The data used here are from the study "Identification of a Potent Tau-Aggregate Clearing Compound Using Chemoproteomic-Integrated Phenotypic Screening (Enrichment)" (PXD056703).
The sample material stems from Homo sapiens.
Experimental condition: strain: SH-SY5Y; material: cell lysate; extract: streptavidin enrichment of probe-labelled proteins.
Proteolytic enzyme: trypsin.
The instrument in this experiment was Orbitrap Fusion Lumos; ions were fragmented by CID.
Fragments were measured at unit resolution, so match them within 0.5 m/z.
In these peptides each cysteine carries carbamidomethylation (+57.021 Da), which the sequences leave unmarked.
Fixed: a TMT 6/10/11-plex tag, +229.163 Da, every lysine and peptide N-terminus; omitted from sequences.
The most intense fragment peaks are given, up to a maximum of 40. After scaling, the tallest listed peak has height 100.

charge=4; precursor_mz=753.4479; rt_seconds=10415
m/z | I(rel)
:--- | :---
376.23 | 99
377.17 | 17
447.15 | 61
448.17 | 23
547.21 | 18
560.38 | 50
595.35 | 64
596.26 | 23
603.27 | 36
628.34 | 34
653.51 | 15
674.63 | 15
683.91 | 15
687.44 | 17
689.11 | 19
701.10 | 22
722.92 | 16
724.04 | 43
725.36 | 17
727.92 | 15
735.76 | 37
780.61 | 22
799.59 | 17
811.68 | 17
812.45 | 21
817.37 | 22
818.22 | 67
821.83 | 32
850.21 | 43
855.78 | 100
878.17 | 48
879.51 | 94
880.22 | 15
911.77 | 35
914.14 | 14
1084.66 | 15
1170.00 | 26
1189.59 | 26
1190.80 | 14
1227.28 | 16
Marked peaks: 376.23 y(1) | 377.17 y(1) isotope | 447.15 y(2) | 448.17 y(2) isotope | 560.38 y(3) | 799.59 b(6) | 812.45 b(13)-H2O++ | 821.83 b(13)++ | 878.17 b(14)++ | 911.77 y(15)++ | 1084.66 y(8) or b(18)++ | 1170.00 b(20)++ | 1189.59 b(9)
First choice: AGLITNFNEPINQIATQIAVLIAK
Match probability: 90%
PTMs: only the fixed ones; Calculated monoisotopic mass: 3009.7632 Da; Error: -0.2 ppm; Matched intensity: 36%; Bonds covered: 8 of 23; Protein match: Importin-11 (IPO11, Q9UI26); Protein positions: 92-115; Species: Homo sapiens; Precursor neutral mass: 3009.762 Da; Stretches of unproven order: A1-N6, F7-E9, P10-Q13, A15-V20